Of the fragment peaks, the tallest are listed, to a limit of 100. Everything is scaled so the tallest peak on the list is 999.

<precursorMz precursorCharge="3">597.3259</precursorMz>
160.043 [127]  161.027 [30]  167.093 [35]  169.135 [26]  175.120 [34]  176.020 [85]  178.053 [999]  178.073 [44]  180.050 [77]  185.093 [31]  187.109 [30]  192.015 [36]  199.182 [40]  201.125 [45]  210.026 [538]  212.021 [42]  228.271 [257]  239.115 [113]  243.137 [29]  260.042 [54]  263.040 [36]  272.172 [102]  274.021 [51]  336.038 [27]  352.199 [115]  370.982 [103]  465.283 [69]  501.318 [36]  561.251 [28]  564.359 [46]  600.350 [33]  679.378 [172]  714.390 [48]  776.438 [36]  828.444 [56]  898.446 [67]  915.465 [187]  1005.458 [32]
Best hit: THLLVDPVSNNTNIPR
Posterior probability: 99%
PTMs: none
Formula: C77H128N24O25
Mass error: +4.3 ppm
Intensity explained: 28%
Measured neutral mass: 1788.956 Da
Residues the ladder does not order: T1-H2, T12-I14
Annotated peaks:
y1	175.12
b2	239.12
y2	272.17
b3	352.20
b4	465.28
b5	564.36
y5	600.35
b6	679.38
y6	714.39
b7	776.44
y7	828.44
y8-17	898.45
y8	915.47

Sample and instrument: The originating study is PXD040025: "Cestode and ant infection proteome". The origin of the sample is Temnothorax nylanderi. The proteins underwent trypsin digestion. MS2 spectra: HCD, acquired on Q Exactive HF.